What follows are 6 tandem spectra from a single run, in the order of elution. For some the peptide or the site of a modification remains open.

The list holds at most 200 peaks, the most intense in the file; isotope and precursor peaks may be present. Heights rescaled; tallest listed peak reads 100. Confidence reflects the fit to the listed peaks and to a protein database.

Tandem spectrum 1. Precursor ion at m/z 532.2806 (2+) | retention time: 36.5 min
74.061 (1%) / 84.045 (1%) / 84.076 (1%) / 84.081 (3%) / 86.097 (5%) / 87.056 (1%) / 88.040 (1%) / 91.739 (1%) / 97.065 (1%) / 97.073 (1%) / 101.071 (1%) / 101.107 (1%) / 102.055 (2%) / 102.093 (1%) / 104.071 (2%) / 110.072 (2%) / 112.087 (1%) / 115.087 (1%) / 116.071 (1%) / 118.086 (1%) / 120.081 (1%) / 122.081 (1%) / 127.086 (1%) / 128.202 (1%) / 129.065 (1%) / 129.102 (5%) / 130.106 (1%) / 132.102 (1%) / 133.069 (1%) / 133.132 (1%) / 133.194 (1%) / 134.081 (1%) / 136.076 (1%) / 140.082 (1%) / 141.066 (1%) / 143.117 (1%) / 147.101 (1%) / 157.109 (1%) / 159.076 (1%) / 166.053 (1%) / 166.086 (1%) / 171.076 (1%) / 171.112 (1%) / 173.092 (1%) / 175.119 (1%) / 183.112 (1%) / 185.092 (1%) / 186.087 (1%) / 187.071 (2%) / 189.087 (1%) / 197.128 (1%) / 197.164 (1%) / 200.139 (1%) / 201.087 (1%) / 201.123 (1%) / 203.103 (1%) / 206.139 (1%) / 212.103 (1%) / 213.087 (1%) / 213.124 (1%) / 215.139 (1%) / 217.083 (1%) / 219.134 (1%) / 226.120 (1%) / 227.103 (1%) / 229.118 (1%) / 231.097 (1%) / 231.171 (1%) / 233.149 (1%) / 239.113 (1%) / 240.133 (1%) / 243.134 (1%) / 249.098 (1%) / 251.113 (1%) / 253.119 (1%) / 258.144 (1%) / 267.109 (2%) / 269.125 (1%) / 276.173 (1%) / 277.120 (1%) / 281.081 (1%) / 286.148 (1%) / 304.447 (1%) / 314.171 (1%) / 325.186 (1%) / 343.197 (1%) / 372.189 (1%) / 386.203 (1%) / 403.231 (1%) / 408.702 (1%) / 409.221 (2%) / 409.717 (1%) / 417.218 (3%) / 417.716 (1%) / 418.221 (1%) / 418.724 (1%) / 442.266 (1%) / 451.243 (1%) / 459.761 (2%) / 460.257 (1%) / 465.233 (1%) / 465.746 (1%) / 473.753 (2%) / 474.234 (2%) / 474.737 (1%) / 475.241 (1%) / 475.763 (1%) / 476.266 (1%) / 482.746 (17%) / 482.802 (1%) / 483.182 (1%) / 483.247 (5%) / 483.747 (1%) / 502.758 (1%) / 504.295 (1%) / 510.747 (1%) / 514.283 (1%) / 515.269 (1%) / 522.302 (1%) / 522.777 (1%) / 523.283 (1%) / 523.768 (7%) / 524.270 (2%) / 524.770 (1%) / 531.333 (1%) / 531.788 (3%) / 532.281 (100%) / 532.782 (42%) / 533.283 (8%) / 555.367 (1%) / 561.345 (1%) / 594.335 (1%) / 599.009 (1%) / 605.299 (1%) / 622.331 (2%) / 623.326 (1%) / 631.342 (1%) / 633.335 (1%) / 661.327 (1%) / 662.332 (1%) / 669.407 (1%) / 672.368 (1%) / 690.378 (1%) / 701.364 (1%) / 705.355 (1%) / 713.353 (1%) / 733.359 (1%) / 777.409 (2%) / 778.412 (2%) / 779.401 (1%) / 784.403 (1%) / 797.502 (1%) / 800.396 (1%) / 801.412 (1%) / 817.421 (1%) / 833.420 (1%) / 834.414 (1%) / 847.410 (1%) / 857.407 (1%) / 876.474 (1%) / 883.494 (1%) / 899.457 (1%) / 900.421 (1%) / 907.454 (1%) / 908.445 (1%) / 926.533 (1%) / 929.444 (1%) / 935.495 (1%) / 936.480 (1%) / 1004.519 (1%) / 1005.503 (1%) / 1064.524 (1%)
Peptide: REFVEREV, probability 0.99
Formula: C46H74N14O15
Cleavages seen: 6 of 7
Taxon: Homo sapiens
Neutral mass: 1062.547 Da
Fragment assignments:
84.045,immonium E-H2O
102.055,immonium E
112.087,immonium R-NH3
118.086,y(1)
120.081,immonium F
229.118,y(2)-H2O
269.125,b(2)-NH3
286.148,b(2)
386.203,y(3)-NH3
403.231,y(3)
409.221,b(6)^2
465.233,b(7)-NH3^2
514.283,b(4)-H2O
515.269,b(4)-NH3
523.283,precursor-H2O^2
523.768,precursor-NH3^2
524.270,precursor-NH3^2 isotope
524.770,precursor-NH3^2 2nd isotope
532.281,precursor^2
532.782,precursor^2 isotope
533.283,precursor^2 2nd isotope
631.342,y(5)
633.335,a(5)
661.327,b(5)
662.332,b(5) isotope
778.412,y(6)
800.396,b(6)-NH3
907.454,y(7)
929.444,b(7)-NH3

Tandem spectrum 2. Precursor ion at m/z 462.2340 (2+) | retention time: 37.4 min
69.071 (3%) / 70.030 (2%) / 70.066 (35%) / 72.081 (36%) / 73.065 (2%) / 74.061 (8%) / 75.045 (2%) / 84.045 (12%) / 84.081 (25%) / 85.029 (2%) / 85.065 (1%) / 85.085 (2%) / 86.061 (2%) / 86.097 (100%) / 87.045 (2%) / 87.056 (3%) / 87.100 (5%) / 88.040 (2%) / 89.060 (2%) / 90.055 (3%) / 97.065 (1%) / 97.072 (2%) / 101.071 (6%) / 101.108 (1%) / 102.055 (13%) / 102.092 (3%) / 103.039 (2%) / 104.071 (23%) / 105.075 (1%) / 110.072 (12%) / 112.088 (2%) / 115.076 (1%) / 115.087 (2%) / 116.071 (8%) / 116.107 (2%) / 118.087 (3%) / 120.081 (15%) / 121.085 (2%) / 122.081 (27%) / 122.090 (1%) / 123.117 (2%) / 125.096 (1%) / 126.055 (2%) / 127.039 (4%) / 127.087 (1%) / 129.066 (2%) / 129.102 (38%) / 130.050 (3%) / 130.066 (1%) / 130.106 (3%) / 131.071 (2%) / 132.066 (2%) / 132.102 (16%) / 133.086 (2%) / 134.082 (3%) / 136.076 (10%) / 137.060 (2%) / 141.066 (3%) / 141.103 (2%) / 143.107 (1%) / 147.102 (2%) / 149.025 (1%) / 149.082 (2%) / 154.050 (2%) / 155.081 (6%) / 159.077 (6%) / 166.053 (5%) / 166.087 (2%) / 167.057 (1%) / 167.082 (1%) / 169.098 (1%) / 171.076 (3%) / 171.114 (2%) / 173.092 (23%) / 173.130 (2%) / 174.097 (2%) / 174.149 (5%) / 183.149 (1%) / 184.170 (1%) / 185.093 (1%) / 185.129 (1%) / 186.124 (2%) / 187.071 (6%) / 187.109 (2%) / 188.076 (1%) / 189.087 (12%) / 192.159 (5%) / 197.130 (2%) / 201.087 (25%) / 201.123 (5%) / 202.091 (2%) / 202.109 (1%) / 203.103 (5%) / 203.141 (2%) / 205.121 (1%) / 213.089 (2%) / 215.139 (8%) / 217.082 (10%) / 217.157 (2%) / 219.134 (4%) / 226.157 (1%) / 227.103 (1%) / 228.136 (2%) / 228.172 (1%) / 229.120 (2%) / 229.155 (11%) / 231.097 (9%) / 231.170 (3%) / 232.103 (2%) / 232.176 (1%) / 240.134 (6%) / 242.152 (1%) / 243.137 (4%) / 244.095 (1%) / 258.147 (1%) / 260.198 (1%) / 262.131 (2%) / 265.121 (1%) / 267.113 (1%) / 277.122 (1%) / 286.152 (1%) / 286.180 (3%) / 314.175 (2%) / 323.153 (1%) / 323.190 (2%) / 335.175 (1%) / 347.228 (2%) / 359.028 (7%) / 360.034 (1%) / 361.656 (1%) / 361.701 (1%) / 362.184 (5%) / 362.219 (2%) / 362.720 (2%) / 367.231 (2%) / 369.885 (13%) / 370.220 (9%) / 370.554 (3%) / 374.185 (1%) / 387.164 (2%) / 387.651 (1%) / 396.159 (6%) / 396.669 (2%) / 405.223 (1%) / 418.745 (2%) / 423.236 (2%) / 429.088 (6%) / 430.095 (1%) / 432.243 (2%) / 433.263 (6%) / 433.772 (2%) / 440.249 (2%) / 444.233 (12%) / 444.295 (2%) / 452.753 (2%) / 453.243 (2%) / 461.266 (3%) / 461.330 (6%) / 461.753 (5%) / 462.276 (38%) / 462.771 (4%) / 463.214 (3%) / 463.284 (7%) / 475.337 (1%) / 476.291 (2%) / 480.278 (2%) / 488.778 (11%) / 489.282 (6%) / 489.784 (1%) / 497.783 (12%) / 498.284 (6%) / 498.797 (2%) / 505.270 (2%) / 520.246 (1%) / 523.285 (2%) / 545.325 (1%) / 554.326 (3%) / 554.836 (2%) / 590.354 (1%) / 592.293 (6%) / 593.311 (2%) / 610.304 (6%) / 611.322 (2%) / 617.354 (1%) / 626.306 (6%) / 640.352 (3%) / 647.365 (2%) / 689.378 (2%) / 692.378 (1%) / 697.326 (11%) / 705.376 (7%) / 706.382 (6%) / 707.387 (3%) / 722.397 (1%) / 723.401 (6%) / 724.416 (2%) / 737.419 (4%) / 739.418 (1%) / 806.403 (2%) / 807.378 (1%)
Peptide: no peptide assigned
Neutral mass: 922.453 Da

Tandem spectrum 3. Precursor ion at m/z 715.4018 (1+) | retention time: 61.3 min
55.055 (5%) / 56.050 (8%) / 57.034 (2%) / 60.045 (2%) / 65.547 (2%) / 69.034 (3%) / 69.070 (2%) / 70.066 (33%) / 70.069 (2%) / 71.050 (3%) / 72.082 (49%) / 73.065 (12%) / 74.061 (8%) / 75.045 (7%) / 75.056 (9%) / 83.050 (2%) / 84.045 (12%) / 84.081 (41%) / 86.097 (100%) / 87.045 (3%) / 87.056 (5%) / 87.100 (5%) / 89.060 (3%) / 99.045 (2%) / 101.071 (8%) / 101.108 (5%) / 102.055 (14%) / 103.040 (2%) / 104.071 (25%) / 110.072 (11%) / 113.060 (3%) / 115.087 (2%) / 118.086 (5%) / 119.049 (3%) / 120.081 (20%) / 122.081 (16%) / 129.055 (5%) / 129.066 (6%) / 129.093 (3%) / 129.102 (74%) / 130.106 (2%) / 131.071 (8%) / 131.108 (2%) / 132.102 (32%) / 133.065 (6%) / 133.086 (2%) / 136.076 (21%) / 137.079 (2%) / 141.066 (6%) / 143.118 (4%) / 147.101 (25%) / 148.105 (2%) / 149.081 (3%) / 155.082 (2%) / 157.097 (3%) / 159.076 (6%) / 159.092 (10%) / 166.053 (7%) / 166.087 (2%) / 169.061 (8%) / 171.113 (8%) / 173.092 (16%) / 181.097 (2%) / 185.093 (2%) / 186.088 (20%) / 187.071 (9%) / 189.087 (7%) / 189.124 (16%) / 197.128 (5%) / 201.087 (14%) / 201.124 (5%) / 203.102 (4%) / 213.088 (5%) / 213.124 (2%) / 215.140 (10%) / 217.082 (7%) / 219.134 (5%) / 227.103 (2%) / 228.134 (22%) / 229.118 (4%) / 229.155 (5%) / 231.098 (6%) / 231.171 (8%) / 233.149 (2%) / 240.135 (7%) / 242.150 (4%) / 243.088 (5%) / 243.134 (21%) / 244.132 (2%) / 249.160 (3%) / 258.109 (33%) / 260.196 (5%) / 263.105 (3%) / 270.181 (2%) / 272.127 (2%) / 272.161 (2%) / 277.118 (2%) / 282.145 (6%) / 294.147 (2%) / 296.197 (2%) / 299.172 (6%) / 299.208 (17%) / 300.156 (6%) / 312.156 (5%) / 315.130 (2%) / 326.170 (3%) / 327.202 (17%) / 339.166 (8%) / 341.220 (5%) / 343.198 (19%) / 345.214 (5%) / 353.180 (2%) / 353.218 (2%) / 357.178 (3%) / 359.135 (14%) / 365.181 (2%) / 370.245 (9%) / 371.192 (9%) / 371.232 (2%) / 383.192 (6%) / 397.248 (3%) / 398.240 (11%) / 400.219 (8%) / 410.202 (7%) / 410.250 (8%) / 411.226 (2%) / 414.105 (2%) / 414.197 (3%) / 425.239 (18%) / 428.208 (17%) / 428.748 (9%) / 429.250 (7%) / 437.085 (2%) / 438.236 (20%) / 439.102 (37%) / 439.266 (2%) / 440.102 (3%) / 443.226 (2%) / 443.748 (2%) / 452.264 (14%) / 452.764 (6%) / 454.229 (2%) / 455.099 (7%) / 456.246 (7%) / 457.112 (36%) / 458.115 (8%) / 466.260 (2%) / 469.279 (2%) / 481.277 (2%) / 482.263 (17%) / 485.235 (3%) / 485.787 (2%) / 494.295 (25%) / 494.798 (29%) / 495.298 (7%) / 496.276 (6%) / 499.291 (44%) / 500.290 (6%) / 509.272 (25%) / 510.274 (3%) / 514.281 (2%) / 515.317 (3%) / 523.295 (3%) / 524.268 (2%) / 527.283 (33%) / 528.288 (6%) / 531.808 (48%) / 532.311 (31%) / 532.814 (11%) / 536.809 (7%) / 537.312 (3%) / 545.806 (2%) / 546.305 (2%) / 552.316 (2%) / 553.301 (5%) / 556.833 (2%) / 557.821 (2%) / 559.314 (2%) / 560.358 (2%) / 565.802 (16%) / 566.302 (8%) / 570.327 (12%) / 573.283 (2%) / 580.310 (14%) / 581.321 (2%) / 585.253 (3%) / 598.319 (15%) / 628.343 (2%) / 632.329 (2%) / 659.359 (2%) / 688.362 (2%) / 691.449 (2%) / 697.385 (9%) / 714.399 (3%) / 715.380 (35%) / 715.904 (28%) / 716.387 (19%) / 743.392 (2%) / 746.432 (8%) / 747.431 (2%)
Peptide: AEGLGVAV, probability 0.55; else DAAIVGAV, probability 0.40
Neutral mass: 714.395 Da
Fragment assignments (best match):
72.082,immonium V
84.045,immonium E-H2O
86.097,immonium L/I
87.100,immonium L/I isotope
102.055,immonium E
118.086,y(1)
171.113,y(2)-H2O
173.092,a(2)
189.124,y(2)
201.087,b(2)
228.134,GLG internal
258.109,b(3)
270.181,y(3)-H2O
282.145,EGL-H2O internal
300.156,EGL internal
327.202,y(4)-H2O
341.220,LGVA internal
343.198,a(4)
345.214,y(4)
353.180,b(4)-H2O
357.178,EGLG internal
371.192,b(4)
410.202,b(5)-H2O
499.291,a(6)
500.290,a(6) isotope
509.272,b(6)-H2O
510.274,b(6)-H2O isotope
515.317,y(6)
527.283,b(6)
528.288,b(6) isotope
570.327,a(7)
580.310,b(7)-H2O
598.319,b(7)
697.385,precursor-H2O

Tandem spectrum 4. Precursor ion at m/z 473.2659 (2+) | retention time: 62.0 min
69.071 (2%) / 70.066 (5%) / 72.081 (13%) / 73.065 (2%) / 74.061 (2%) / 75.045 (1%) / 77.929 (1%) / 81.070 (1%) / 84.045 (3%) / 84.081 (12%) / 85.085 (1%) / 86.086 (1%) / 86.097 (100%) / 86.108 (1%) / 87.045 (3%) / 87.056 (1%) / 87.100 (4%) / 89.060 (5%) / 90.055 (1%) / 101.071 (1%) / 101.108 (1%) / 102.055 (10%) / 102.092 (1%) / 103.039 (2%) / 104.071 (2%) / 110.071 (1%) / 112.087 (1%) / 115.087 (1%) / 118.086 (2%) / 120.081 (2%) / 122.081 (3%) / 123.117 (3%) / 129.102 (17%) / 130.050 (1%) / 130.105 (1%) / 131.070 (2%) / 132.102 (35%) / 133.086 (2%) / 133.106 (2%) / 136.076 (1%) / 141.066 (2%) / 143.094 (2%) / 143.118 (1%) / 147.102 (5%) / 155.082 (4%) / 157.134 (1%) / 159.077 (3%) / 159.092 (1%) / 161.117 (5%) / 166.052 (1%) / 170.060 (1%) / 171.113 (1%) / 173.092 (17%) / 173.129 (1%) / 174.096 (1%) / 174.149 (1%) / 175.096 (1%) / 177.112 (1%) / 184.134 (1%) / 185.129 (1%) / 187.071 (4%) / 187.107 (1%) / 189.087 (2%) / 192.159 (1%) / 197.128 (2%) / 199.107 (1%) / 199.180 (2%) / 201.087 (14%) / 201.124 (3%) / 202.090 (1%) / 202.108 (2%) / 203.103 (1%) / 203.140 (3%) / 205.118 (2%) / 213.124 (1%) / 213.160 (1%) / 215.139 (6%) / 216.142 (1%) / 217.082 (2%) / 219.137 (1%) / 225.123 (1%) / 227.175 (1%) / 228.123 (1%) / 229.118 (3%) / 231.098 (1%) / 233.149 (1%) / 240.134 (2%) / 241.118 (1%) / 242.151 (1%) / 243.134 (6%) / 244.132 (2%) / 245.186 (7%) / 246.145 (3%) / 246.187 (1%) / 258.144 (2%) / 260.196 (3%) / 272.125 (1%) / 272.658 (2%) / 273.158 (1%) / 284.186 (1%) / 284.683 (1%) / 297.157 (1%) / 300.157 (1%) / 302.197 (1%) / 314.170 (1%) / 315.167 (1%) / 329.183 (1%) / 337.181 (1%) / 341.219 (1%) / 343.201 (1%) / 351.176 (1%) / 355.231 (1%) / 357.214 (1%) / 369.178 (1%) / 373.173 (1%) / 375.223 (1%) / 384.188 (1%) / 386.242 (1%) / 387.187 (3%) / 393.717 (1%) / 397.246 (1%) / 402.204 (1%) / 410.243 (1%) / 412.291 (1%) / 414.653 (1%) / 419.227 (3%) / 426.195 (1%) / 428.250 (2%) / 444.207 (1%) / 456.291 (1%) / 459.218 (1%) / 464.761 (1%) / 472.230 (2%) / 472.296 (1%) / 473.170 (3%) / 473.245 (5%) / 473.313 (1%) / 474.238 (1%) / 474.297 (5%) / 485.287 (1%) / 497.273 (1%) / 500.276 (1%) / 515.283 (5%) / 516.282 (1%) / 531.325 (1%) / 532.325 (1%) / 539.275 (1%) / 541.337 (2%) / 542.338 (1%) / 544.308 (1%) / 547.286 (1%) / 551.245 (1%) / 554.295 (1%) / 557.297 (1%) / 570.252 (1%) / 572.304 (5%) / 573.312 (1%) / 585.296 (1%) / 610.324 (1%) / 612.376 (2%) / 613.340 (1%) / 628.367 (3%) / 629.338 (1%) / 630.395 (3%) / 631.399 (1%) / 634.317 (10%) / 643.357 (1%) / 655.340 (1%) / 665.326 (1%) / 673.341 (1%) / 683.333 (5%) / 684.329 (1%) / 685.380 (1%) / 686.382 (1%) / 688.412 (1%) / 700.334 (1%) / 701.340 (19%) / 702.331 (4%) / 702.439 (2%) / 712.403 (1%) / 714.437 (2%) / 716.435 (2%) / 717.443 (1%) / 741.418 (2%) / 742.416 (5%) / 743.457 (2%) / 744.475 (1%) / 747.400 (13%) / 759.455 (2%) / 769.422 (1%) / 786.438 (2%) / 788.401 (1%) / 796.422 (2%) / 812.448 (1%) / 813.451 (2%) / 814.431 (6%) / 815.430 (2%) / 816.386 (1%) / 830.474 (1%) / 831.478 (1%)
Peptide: GEKSGIEIL, probability 0.70; else something unlisted, probability 0.30
Neutral mass: 944.517 Da
Fragment assignments:
84.045,immonium E-H2O
84.081,immonium K-NH3
85.085,immonium K-NH3 isotope
86.097,immonium L/I
101.108,immonium K
102.055,immonium E
132.102,y(1)
133.106,y(1) isotope
143.118,GI-CO internal
159.077,a(2)
171.113,GI internal
187.071,b(2)
215.139,IE-CO internal
216.142,IE-CO internal isotope
225.123,IE-H2O internal
227.175,y(2)-H2O
240.134,EK-H2O internal
243.134,IE internal
245.186,y(2)
246.187,y(2) isotope
258.144,EK internal
297.157,b(3)-H2O
300.157,GIE internal
315.167,b(3)
351.176,b(7)^2
384.188,b(4)-H2O
386.242,KSGI internal
387.187,SGIE internal
459.218,b(5)
544.308,a(6)
554.295,b(6)-H2O
572.304,b(6)
573.312,b(6) isotope
683.333,b(7)-H2O
701.340,b(7)
759.455,y(7)
786.438,a(8)
796.422,b(8)-H2O
814.431,b(8)
815.430,b(8) isotope

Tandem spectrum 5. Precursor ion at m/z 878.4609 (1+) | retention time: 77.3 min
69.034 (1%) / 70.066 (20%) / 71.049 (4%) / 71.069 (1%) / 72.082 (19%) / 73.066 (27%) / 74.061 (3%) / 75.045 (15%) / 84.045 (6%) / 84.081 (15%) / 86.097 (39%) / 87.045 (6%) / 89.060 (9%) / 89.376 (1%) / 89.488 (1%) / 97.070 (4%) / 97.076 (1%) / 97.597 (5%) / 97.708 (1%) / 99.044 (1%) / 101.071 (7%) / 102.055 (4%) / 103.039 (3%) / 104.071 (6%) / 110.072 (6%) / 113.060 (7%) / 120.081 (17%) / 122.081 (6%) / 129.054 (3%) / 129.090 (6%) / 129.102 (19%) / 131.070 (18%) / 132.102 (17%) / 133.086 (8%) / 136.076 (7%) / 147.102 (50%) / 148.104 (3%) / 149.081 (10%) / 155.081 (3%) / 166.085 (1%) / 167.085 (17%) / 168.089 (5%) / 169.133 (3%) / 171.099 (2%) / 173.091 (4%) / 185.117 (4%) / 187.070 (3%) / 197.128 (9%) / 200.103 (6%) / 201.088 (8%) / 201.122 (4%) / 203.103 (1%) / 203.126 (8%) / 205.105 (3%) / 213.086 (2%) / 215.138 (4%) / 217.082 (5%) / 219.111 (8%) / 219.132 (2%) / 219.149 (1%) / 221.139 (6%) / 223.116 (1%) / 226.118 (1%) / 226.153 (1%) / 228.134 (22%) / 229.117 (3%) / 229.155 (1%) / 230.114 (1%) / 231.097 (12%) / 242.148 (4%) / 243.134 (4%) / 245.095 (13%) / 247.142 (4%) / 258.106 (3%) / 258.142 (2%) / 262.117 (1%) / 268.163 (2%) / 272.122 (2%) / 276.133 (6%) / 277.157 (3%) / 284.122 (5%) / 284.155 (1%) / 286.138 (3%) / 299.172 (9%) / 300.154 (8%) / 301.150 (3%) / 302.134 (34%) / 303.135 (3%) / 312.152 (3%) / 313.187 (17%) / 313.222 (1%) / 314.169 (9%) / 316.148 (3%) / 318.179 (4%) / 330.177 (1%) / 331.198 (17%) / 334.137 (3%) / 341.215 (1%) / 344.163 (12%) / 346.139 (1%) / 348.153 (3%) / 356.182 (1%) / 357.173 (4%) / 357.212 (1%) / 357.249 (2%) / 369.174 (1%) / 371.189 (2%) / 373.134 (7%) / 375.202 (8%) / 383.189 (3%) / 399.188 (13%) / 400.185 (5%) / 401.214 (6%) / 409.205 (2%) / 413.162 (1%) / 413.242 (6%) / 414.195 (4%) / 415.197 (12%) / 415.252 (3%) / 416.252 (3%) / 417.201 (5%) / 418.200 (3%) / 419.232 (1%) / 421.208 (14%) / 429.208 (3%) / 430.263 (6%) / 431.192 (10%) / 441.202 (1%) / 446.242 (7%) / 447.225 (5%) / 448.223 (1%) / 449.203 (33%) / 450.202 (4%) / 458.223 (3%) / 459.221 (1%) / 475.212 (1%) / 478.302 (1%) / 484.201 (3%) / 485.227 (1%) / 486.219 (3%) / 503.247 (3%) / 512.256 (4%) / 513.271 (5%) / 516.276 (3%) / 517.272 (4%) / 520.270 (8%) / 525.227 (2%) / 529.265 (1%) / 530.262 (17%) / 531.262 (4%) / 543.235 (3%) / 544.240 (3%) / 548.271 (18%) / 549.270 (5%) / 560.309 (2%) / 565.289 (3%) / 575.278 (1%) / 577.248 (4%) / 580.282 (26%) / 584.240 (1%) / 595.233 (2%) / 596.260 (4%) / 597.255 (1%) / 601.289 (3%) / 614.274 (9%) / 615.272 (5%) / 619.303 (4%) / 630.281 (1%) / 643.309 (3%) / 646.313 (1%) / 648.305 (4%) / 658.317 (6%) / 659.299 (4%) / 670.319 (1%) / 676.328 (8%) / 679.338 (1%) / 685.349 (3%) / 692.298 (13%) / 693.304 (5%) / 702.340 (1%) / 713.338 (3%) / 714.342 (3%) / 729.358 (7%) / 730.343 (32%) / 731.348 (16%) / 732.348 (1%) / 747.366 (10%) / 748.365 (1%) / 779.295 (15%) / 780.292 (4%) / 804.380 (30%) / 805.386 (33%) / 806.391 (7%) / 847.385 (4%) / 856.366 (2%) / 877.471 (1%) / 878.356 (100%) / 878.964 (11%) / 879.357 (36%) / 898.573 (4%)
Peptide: TEAFVQAL, probability 0.99
Formula: C40H63N9O13
Cleavages seen: 6 of 7
Taxon: Homo sapiens
Neutral mass: 877.454 Da
Fragment assignments:
72.082,immonium V
74.061,a(1)
84.045,immonium E-H2O
86.097,immonium L/I
101.071,immonium Q
102.055,immonium E
120.081,immonium F
132.102,y(1)
203.103,a(2)
231.097,b(2)
299.172,VQA internal
302.134,b(3)
303.135,b(3) isotope
313.187,y(3)-H2O
318.179,AFV internal
331.198,y(3)
348.153,EAF internal
375.202,FVQ internal
413.242,y(4)-NH3
421.208,a(4)
430.263,y(4)
431.192,b(4)-H2O
446.242,AFVQ internal
447.225,EAFV internal
449.203,b(4)
450.202,b(4) isotope
530.262,b(5)-H2O
531.262,b(5)-H2O isotope
548.271,b(5)
549.270,b(5) isotope
560.309,y(5)-NH3
658.317,b(6)-H2O
659.299,b(6)-NH3
676.328,b(6)
729.358,b(7)-H2O
730.343,b(7)-NH3
731.348,b(7)-NH3 isotope
732.348,b(7)-NH3 2nd isotope
747.366,b(7)
748.365,b(7) isotope

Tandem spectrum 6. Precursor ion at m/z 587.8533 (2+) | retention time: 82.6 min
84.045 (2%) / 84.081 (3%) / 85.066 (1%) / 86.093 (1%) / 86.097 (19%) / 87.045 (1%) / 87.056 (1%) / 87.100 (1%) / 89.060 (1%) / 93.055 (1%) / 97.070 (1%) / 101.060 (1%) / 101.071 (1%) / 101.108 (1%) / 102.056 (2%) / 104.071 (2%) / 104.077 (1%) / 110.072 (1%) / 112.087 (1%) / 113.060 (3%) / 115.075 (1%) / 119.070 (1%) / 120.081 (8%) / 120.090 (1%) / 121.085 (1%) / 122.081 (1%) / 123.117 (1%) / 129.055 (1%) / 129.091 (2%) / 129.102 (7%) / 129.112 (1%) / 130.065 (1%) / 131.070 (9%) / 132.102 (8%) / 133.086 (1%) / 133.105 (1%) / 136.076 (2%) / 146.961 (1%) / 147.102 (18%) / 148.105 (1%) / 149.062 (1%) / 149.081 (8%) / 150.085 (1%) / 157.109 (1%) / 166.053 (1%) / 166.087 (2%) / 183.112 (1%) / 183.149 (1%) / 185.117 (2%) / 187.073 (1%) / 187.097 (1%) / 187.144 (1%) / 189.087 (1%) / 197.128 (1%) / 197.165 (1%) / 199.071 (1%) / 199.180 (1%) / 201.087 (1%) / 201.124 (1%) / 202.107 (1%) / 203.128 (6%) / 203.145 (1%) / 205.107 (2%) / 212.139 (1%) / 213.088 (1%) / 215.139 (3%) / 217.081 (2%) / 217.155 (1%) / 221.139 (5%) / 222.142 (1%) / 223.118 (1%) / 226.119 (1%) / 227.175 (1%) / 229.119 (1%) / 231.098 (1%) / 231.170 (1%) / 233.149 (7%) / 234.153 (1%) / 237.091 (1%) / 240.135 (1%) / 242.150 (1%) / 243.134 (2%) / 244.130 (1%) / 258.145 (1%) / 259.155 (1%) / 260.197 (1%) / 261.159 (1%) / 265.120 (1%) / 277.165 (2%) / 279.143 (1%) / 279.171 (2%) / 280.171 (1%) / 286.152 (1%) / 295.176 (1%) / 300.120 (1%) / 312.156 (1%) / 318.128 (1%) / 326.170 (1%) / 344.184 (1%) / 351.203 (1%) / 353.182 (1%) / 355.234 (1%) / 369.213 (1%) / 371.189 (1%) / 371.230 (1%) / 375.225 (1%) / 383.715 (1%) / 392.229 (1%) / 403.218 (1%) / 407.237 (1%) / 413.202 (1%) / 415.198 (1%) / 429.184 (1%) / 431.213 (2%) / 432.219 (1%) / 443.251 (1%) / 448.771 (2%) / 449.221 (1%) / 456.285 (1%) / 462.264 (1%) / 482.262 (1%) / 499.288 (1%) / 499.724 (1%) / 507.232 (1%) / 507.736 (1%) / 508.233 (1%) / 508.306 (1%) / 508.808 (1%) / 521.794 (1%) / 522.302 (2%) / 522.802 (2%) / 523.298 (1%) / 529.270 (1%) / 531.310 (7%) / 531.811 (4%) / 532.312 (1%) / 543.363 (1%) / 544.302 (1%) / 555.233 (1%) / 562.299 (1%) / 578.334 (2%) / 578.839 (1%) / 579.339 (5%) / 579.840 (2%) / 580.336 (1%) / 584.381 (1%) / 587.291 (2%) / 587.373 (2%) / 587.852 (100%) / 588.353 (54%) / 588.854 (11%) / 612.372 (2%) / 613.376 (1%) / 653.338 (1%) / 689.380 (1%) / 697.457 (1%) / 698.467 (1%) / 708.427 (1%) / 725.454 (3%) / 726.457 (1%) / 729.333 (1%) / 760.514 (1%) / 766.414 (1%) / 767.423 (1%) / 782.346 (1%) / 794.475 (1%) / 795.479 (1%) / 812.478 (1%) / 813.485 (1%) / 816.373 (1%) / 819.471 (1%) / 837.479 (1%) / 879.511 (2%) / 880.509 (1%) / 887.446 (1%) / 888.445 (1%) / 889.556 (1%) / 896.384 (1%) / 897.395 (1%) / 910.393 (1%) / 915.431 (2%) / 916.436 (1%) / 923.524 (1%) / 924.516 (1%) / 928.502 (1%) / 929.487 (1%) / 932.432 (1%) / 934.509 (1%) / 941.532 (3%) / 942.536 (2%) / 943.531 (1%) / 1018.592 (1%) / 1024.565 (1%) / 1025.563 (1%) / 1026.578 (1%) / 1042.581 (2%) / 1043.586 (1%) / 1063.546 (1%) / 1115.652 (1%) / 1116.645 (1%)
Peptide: REERVILFL, probability 0.45; else something unlisted, probability 0.55
Neutral mass: 1173.692 Da
Fragment assignments:
84.045,immonium E-H2O
86.097,immonium L/I
87.100,immonium L/I isotope
102.056,immonium E
112.087,immonium R-NH3
120.081,immonium F
121.085,immonium F isotope
129.112,a(1)
132.102,y(1)
133.105,y(1) isotope
261.159,y(2)-H2O
279.171,y(2)
280.171,y(2) isotope
286.152,b(2)
383.715,b(6)-NH3^2
392.229,b(6)^2
415.198,b(3)
448.771,b(7)^2
522.302,b(8)^2
522.802,b(8)^2 isotope
579.339,precursor-NH3^2
579.840,precursor-NH3^2 isotope
580.336,precursor-NH3^2 2nd isotope
587.852,precursor^2
588.353,precursor^2 isotope
588.854,precursor^2 2nd isotope
653.338,b(5)-NH3
760.514,y(6)
766.414,b(6)-NH3
767.423,b(6)-NH3 isotope
879.511,b(7)-NH3
880.509,b(7)-NH3 isotope
889.556,y(7)
1018.592,y(8)

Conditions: Taxon: Homo sapiens. The study asks how the aminopeptidase ERAP2 shapes the peptide repertoire presented by HLA-B*40:02, an MHC class I allele linked to ankylosing spondylitis. HLA-B*40:02-bound peptides from wild-type and CRISPR ERAP2-knockout C1R-B*40:02 transfectant cells were compared by label-free quantitative LC-MS/MS, with three independent preparations per cell line. Conditions of this sample: strain: HMy2.C1R transfected with HLA-B*40:02; material: B lymphoblastoid cells; extract: HLA class I-bound peptides (W6/32 immunoaffinity, acid elution). Which protease was used? None; the peptides were measured undigested. Instrument: Q Exactive, HCD.